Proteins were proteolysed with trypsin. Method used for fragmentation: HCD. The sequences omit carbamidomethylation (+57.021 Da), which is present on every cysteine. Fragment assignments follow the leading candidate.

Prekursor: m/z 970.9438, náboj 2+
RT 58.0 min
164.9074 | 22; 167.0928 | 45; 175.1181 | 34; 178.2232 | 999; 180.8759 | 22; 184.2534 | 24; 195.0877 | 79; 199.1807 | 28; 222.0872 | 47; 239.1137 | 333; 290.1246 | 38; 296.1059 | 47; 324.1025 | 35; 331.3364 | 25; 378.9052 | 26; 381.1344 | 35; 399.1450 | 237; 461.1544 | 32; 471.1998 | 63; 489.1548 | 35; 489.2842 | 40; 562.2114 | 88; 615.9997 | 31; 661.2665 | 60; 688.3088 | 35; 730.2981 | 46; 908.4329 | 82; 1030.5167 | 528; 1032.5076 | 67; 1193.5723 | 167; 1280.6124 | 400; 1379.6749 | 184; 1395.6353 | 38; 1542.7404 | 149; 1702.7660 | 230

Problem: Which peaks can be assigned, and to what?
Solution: 175.1181 y_1 +R, 489.2842 y_5, 1030.5167 y_10, 1193.5723 y_11 +Y, 1280.6124 y_12 +S, 1379.6749 y_13 +V, 1542.7404 y_14 +Y, 1702.7660 y_15 +C, 239.1137 b_2 +TH, 399.1450 b_3 +C, 562.2114 b_4 +Y, 661.2665 b_5 +V, 381.1344 b_3-H2O, 730.2981 b_6-H2O, 296.1059 int. CY-CO, 324.1025 int. CY

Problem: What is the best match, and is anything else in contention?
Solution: THCYVSYPSVEEAAATR
Chance of being right: 0.99

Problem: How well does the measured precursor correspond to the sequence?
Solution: Theoretical m/z 970.9440; mass error -0.2 ppm.